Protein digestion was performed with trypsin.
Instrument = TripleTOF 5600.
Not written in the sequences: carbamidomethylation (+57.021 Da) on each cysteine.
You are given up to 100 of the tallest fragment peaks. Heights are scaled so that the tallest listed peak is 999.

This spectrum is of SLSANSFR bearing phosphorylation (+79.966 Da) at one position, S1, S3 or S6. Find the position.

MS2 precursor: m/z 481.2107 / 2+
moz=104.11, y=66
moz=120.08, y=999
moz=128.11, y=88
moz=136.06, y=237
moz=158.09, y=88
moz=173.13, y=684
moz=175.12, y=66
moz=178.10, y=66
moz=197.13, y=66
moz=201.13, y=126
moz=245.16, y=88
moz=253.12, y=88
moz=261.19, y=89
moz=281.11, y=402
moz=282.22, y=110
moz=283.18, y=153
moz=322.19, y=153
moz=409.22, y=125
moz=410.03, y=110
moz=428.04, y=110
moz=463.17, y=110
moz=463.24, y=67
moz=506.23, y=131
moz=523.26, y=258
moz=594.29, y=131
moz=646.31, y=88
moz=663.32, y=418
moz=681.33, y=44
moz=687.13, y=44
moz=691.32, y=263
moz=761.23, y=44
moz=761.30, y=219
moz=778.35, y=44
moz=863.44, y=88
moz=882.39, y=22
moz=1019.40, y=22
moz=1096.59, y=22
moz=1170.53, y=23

Localized to S3: SLS(+79.97)ANSFR. Ion(s) b2+ at 201.13 and y6+ at 761.30: match for S3, no match for S1. When tested against y3+ at 409.22, y4+ at 523.26 and y5+ at 594.29, the placement at S3 holds and the placement at S6 does not.

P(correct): 99%
Peak identities:
* 120.08 = imm(F)
* 173.13 = a2+
* 663.32 = y6-H3PO4+
* 523.26 = y4+
* 761.30 = y6+
* 322.19 = y2+
* 506.23 = y4-NH3+
* 594.29 = y5+
* 201.13 = b2+
* 409.22 = y3+
* 158.09 = y1-NH3+
* 253.12 = y4-H2O++
* 175.12 = y1+